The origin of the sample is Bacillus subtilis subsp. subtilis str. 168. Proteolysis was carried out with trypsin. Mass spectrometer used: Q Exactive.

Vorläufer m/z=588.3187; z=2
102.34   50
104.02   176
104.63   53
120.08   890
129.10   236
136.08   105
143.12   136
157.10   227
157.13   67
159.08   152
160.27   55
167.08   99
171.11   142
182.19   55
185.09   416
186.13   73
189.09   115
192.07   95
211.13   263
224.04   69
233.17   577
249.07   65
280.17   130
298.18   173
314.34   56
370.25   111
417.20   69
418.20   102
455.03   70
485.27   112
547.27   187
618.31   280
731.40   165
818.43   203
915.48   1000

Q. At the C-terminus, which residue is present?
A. Aspartate, written D.

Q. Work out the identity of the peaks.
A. 915.48 = y9, 120.08 = immonium F, 233.17 = a2, 185.09 = internal-PS, 618.31 = y6, 157.10 = internal-PS-CO, 818.43 = y8, 547.27 = y5, 298.18 = internal-LPS, 731.40 = y7, 280.17 = internal-LPS-H2O, 370.25 = internal-IAGK, 167.08 = internal-PS-H2O, 186.13 = internal-GK, 249.07 = y2

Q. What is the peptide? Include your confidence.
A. FLPSIAGKLDD
Estimated confidence: 99%
Other possibilities: none

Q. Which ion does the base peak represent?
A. The peak at m/z 915.48 is assigned to y9, which represents the last 9 residues (PSIAGKLDD), charge 1+.

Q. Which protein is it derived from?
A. Polyamine aminopropyltransferase (speE, P70998), residues 119 to 129.